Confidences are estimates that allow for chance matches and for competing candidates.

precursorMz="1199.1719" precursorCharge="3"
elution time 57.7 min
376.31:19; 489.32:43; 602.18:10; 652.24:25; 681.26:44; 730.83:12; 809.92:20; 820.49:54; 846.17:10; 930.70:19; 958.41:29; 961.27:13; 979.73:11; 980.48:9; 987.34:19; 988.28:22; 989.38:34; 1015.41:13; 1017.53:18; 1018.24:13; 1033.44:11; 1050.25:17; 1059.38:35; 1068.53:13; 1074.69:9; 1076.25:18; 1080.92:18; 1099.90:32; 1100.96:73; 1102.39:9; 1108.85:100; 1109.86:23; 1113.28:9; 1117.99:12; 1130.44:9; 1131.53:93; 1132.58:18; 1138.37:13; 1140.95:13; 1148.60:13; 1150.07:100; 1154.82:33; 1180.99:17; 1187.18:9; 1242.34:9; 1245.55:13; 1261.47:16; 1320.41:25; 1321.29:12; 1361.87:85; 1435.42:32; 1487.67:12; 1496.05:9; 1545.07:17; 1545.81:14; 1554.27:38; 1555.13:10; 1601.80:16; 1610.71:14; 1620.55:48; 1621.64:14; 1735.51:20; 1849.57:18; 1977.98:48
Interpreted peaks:
y1+ +K[TMT6plex]: 376.31
y2+ +L: 489.32
y3+ +Y: 652.24
y5+ +PA: 820.49
y6+ +S[Phospho]: 987.34
y7+ +S: 1074.69
y8+ +G: 1131.53
y10+ +TE: 1361.87
y10++: 681.26
y11++ +V: 730.83
y13++ +GT: 809.92
y16++ +DNQ: 988.28
y18++ +GQ: 1080.92
y19++ +D: 1138.37
b4+: 602.18
b6+ +DE: 846.17
b7+ +D: 961.27
b8+ +D: 1076.25
b10+ +DE: 1320.41
b11+ +D: 1435.42
b13+ +GQ: 1620.55
b14+ +D: 1735.51
b15+ +N: 1849.57
b16++ +Q: 989.38
b17++ +G: 1018.24
b18++ +T: 1068.53
b19++ +V: 1117.99
b22++ +TEG: 1261.47
b27++: 1554.27
b28++ +L: 1610.71
y8-H3PO4+: 1033.44
b18-H2O++: 1059.38
b19-H2O++: 1108.85
b27-H2O++: 1545.07
b28-H2O++ or y13-NH3+: 1601.80
y8+ isotope: 1132.58
b10+ isotope: 1321.29
b13+ isotope: 1621.64
Sequence: [TMT6plex]-GEADDEDDDEDGQDNQGTVTEGSS[Phospho]PAYLK[TMT6plex] (0.95)
Mods: a TMT 6/10/11-plex tag on the N-terminus, phosphorylation on S24 and a TMT 6/10/11-plex tag on K29 | Elemental formula: C137[13C]8H222N35[15N]2O67P | Calculated mass: 3594.5048 Da | Intensity explained: 64% | Bonds covered: 20 of 28 | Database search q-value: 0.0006 | Source protein: Protein polybromo-1 (PBRM1, Q86U86) | Position in protein: 155-183 | Species: Homo sapiens | Order taken from the database: G1-D4, D5-E6, D9-E10, G12-Q13, T20-E21, P25-A26

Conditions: organism=Homo sapiens. Conditions of this sample: strain: HEK293T; material: cells; extract: phosphopeptide enrichment (Fe-NTA); fraction: 1. Digestion protease: trypsin. Peptides were fragmented with CID and the spectra were recorded on Orbitrap Fusion Lumos. Fragment m/z values are accurate only to about 0.5.